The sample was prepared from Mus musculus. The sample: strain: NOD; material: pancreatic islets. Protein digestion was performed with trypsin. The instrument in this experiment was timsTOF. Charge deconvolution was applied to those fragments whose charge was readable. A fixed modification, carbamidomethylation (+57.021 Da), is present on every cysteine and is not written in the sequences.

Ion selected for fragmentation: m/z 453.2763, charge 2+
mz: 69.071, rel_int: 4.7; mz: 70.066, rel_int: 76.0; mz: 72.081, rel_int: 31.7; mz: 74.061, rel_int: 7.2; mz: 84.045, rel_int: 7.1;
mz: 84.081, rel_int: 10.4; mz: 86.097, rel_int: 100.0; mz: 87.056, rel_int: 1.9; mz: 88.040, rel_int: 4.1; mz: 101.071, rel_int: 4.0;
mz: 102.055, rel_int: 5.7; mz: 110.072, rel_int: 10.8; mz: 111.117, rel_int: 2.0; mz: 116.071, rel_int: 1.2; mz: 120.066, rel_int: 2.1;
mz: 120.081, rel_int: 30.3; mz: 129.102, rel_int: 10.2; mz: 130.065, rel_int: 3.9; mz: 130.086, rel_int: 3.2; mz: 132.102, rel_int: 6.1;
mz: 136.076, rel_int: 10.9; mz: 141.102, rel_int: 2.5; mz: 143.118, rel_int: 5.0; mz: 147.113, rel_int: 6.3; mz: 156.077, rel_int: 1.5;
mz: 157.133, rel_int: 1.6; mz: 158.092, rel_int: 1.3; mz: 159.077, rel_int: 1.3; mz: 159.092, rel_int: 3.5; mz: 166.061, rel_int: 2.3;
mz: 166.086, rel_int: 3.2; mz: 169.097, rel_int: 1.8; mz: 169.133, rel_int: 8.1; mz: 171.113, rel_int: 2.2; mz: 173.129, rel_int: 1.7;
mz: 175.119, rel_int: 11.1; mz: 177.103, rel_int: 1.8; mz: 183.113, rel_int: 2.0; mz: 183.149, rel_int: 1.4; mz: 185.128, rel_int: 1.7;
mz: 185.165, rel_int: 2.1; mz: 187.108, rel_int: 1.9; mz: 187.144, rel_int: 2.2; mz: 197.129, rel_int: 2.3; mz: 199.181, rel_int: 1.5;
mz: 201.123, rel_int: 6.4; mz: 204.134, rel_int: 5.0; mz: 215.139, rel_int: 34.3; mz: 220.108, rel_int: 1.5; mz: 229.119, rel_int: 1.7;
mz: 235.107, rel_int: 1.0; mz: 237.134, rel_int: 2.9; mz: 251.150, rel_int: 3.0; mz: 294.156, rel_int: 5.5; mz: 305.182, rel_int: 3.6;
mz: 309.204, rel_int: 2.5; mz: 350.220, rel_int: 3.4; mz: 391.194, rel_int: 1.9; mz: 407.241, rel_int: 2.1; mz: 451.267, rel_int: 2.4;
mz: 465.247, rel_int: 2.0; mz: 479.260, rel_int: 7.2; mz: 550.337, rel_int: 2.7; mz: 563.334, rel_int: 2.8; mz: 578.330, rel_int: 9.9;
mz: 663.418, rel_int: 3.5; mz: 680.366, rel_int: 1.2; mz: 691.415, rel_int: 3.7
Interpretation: unidentified
Precursor neutral mass: 904.538 Da